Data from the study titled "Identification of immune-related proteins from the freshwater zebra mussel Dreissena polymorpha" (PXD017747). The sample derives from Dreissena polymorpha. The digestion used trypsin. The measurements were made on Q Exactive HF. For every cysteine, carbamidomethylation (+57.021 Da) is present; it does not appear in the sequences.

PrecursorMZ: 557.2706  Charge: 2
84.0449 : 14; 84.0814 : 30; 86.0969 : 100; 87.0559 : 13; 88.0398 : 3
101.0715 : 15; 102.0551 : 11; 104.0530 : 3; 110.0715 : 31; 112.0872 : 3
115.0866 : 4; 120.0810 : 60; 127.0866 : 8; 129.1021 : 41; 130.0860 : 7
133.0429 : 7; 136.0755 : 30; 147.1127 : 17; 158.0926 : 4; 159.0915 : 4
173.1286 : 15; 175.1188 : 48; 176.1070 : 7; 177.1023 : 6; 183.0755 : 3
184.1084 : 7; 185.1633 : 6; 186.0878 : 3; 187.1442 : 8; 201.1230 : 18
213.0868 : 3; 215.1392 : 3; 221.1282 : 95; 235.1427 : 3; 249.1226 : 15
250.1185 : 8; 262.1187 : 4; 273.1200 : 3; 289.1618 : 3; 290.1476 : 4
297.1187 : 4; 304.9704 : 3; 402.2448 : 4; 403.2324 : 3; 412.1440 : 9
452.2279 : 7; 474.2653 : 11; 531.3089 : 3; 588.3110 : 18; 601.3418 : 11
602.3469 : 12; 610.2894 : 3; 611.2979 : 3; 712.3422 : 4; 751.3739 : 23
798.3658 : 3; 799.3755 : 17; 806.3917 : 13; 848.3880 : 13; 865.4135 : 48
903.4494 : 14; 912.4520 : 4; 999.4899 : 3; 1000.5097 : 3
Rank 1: TFNYNAIDR
Confidence: 99%
PTMs: none; Precursor error: +1.4 ppm; Intensity explained: 57%; Bonds covered: 7 of 8; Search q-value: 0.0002; Protein match: Phosphatidylinositol 4-kinase type 2 (DPMN_165679, A0A9D4EX97); Protein positions: 176-184; Organism: Dreissena polymorpha; Residues whose order the peaks leave open: T1-F2
Ions assigned: y(1) 175.1188, y(2) 290.1476, y(3) 403.2324, y(4) 474.2653, y(5) 588.3110, y(6) 751.3739, y(7) 865.4135, b(2) 249.1226, y(1)-17 158.0926, y(2)-17 273.1200, y(7)-17 848.3880, b(7)-18 806.3917, a(2) 221.1282, int(NA) 186.0878, int(FN) 262.1187, imm. L/I 86.0969, imm. N 87.0559, imm. D 88.0398, imm. R-17 112.0872, imm. F 120.0810, imm. Y 136.0755